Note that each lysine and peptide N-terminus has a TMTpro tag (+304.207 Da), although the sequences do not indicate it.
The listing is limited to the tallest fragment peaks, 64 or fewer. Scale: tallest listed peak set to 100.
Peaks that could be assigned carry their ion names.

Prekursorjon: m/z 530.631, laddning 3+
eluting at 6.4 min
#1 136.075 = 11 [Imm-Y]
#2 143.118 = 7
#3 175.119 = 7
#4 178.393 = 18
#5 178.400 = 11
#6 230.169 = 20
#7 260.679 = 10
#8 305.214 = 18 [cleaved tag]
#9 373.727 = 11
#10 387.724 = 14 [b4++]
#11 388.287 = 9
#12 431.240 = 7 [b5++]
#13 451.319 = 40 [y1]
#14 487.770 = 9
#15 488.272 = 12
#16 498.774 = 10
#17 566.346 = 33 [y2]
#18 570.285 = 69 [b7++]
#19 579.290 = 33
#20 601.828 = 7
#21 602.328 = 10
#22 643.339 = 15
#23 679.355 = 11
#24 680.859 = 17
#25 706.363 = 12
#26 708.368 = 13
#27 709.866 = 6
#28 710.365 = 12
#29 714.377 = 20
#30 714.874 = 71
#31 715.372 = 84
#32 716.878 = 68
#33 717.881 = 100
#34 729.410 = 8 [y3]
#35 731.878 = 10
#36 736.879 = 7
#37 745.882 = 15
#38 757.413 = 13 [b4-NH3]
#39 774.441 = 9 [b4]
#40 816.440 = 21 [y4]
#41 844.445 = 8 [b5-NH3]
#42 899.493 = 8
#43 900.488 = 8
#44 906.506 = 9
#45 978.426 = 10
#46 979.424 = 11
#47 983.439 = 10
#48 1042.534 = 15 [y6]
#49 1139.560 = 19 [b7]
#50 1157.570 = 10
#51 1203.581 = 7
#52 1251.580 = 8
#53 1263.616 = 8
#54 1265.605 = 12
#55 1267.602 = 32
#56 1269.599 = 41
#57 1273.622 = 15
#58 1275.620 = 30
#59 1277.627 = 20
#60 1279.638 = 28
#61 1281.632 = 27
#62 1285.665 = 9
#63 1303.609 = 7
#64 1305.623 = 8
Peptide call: RSPESYDK - 0.99
Modifications: only the fixed ones
Theoretical neutral mass: 1588.8706 Da
Bonds covered: 5 of 7
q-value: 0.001
Protein match: Mitochondrial import receptor subunit TOM70 (TOM70, P07213)
Measured neutral mass: 1588.871 Da

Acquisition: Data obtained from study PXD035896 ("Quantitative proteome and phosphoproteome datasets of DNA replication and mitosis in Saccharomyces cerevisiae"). The sample was sourced from Saccharomyces cerevisiae. Recorded for this sample: strain: W303; material: cells; genotype: wild type; medium: YEPD (yeast extract, peptone, glucose); method: TMT isobaric labelling. The peptides result from digestion with trypsin. Fragmentation = HCD.